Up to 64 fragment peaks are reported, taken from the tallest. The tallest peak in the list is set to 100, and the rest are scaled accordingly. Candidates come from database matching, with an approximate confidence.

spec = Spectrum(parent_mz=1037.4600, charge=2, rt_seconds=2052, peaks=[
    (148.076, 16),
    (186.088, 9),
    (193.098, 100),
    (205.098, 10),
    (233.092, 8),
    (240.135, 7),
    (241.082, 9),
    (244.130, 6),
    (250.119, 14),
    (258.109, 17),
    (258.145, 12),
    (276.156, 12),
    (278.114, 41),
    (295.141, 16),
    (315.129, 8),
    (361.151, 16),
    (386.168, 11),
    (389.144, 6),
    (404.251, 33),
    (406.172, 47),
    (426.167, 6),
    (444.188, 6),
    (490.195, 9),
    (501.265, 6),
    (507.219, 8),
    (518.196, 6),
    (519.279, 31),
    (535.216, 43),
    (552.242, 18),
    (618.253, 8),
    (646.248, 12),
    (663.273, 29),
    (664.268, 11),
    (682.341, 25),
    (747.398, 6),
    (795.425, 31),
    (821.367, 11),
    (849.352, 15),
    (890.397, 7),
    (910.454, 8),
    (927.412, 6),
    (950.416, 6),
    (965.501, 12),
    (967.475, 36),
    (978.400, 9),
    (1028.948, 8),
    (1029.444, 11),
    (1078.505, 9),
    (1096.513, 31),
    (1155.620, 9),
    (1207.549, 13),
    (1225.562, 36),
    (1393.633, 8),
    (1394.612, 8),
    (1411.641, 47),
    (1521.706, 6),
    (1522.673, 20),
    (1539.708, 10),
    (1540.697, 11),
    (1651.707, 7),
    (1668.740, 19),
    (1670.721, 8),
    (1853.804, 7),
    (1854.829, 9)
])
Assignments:
276.156: y2+ +EK
404.251: y3+ +K
519.279: y4+ +D
682.341: y5+ +Y
795.425: y6+ +L
910.454: y7+ +D
967.475: y8+ +G
1096.513: y9+ +E
1225.562: y10+ +E
1411.641: y11+ +W
1539.708: y12+ +Q
1668.740: y13+ +E
1853.804: y15+ +GQ
927.412: y15++
278.114: b2+ +(cam)-YG
406.172: b3+ +Q
535.216: b4+ +E
663.273: b5+ +Q
849.352: b6+ +W
978.400: b7+ +E
258.145: y2-H2O+
501.265: y4-H2O+
1078.505: y9-H2O+
1207.549: y10-H2O+
1393.633: y11-H2O+
1394.612: y11-NH3+
1522.673: y12-NH3+
1651.707: y13-NH3+
890.397: y14-NH3++
389.144: b3-NH3+
646.248: b5-NH3+
193.098: a1+
250.119: a2+
507.219: a4+
1028.948: p-NH3++
186.088: internal GQ
244.130: internal DK
258.109: internal QE
315.129: internal GQE
386.168: internal QEQ
444.188: internal EQW
1029.444: p-NH3++ M+1
Match: (cam)-YGQEQWEEGDLYDKEK
Conf.: highly likely, 90%
Modified residues: carbamidomethylation on the N-terminus
Formula: C91H128N22O34
Precursor mass error: +4.4 ppm
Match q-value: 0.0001
Observed mass: 2072.905 Da
Order not shown by the fragments: E15-K16

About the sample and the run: The sample derives from Sus scrofa domesticus. Sample details: material: decellularized heart extracellular matrix hydrogel. The protein sample was treated with trypsin for digestion. These are HCD spectra acquired on Q Exactive HF.